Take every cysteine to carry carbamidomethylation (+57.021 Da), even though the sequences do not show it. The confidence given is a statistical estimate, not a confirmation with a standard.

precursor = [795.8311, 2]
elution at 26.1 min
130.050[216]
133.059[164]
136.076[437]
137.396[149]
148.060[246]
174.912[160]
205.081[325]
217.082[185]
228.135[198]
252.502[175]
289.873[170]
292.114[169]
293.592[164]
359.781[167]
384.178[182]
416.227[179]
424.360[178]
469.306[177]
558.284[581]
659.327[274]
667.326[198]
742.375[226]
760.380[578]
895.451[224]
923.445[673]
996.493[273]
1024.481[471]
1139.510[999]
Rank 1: RGNMVTTYTDCSGQ[Deamidated] - high
Chemical formula: C62H99N19O26S2; Explained intensity: 69%; Protein: DnaJ homolog subfamily B member 9 (DNAJB9, Q9UBS3); Measured neutral mass: 1589.648 Da
Fragment ions: {"130.050": "y1-H2O", "136.076": "imm. Y", "148.060": "y1", "205.081": "y2", "217.082": "TD internal", "292.114": "y3", "558.284": "b5", "659.327": "b6", "742.375": "b7-H2O", "760.380": "b7", "923.445": "b8", "996.493": "a9", "1024.481": "b9", "1139.510": "b10"}

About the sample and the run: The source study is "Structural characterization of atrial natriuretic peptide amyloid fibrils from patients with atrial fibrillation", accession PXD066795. Taxon: Homo sapiens. Conditions of this sample: material: atrial amyloid fibril water extract; clinical group: atrial fibrillation with isolated atrial amyloidosis; extract: water extract of fibrils, trypsin digest. Proteins were subjected to digestion with trypsin. Which instrument and fragmentation? Q Exactive HF and HCD.